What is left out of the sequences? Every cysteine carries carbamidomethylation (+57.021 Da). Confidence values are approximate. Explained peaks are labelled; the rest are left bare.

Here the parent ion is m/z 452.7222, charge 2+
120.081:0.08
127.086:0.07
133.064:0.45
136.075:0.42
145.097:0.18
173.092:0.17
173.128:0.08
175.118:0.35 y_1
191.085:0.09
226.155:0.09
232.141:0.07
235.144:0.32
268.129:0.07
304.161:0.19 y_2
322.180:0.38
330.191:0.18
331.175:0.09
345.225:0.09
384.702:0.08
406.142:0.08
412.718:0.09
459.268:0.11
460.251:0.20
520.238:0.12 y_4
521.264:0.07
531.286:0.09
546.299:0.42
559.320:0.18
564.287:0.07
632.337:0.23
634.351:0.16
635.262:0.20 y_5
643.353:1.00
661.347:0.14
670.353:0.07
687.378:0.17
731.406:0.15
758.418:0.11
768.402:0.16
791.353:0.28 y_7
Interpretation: LGVDTDER (confidence 0.99)
PTMs: none
Chemical formula: C36H61N11O16
Theoretical neutral mass: 903.4298 Da
Precursor mass error: +0.1 ppm
Neutral mass: 903.430 Da
Stretches of unproven order: G2-V3, T5-D6
Likely also present: M[Oxidation]AQVDVAR, charge 2, m/z 453.23; its peaks: y_3 345.225, y_4 460.251, y_5 559.320, y_6 687.378, y_7 758.418

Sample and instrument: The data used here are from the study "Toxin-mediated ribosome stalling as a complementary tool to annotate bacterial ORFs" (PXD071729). Species: Mycobacterium tuberculosis H37Rv. Cleaved with trypsin. Instrument used: Orbitrap Eclipse.